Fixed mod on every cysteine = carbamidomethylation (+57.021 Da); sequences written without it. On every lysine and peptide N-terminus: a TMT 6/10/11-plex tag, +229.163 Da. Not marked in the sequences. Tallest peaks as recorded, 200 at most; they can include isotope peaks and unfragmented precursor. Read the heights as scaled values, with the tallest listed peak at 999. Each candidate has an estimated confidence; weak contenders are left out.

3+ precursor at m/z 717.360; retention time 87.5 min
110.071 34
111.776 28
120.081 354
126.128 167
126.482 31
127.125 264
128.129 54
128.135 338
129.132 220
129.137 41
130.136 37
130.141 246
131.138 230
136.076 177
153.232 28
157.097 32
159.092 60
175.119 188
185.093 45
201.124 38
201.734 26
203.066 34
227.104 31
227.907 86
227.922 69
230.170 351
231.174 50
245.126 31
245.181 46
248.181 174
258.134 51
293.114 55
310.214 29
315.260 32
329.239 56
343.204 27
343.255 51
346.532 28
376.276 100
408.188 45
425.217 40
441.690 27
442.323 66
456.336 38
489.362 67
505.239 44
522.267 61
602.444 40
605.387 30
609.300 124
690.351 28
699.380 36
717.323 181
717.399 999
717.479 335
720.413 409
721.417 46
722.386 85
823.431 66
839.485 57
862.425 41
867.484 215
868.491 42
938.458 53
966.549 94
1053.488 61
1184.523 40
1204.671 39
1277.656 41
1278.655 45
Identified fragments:
y1 +R: 175.12
y3 +YS: 425.22
y4 +P: 522.27
y5 +S: 609.30
y6 +I: 722.39
y7 +T: 823.43
y8 +D: 938.46
y9 +D: 1053.49
y10 +M: 1184.52
b1 +V: 329.24
b2 +L: 442.32
b3 +Y: 605.39
b4 +D: 720.41
b5 +F: 867.48
b6 +V: 966.55
y2-NH3: 245.13
y3-NH3: 408.19
y4-NH3: 505.24
a5: 839.49
int SP-CO: 157.10
int SP: 185.09
int IS: 201.12
F immonium: 120.08
Y immonium: 136.08
tag ion: 230.17
reporter: 126.13
reporter: 127.13
reporter: 128.13
reporter: 128.14
reporter: 129.13
reporter: 129.14
reporter: 130.14
reporter: 130.14
reporter: 131.14
tag ion M+1: 231.17
b4 M+1: 721.42
b5 M+1: 868.49
Possible identities:
- VLYDFVMDDTISPYSR	99%
Chemical formula: C95[13C]4H149N20[15N]O30S | Share of listed intensity explained: 60% | Bond coverage: 14 of 15 | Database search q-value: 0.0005 | Measured neutral mass: 2149.058 Da

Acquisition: The sample was sourced from Homo sapiens. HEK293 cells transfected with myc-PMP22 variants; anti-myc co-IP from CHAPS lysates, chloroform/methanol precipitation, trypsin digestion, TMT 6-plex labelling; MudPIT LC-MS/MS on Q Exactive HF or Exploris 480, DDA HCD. Sample details: strain: HEK293; material: cell lysate; treatment: anti-myc co-immunoprecipitation (PMP22 bait); extract: anti-myc immunoprecipitate; method: TMT 6-plex, MudPIT LC-MS/MS. The digesting enzyme was trypsin. Fragmentation mode: HCD.